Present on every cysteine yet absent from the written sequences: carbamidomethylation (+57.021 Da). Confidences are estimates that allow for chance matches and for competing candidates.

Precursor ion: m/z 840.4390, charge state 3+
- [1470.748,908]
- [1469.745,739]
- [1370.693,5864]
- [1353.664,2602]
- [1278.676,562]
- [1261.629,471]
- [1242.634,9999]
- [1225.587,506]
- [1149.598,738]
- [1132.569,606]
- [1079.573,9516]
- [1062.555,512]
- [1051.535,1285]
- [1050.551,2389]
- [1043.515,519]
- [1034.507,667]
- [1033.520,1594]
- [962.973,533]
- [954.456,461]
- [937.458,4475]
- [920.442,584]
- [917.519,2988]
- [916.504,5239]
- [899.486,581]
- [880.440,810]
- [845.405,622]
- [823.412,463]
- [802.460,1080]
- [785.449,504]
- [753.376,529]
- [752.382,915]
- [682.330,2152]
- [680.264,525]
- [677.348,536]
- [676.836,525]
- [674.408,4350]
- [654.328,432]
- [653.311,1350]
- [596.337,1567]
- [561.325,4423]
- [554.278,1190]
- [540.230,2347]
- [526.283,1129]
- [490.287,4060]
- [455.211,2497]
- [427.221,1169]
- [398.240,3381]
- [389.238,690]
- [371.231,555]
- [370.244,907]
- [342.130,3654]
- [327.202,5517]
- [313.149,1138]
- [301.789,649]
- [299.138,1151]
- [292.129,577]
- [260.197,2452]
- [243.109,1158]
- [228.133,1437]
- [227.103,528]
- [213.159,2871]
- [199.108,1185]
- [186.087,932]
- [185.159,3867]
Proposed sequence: LVNAPTPEDLVQYYNQLATELK, probability 99%
Modifications: none
Chemical formula: C114H179N27O37
Intensity explained: 81%
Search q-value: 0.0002
Protein's organism: Sordaria macrospora
Neutral mass: 2518.295 Da
Fragment assignments:
260.197  y2
389.238  y3
490.287  y4
561.325  y5
674.408  y6
802.460  y7
916.504  y8
1079.573  y9
1242.634  y10
1370.693  y11
1469.745  y12
213.159  b2
327.202  b3
398.240  b4
596.337  b6
937.458  b9
1050.551  b10
1149.598  b11
371.231  y3-H2O
785.449  y7-NH3
899.486  y8-NH3
1062.555  y9-NH3
1225.587  y10-NH3
1353.664  y11-NH3
676.836  y11-H2O 2+
677.348  y11-NH3 2+
920.442  b9-NH3
1033.520  b10-NH3
1132.569  b11-NH3
370.244  a4
186.087  internal NA
199.108  internal PT
227.103  internal PE
228.133  internal VQ
243.109  internal NQ
292.129  internal QY
342.130  internal PED
455.211  internal PEDL
540.230  internal PTPED
554.278  internal PEDLV
653.311  internal PTPEDL
1470.748  y12 isotope

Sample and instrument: The sample was prepared from Sordaria macrospora. Sample details: strain: R19027 (wild type); genotype: wild type; genome: PRJNA391581; material: mycelium; time: 7 days; medium: BMM liquid medium; method: trypsin digestion, pH 8. Protease: trypsin.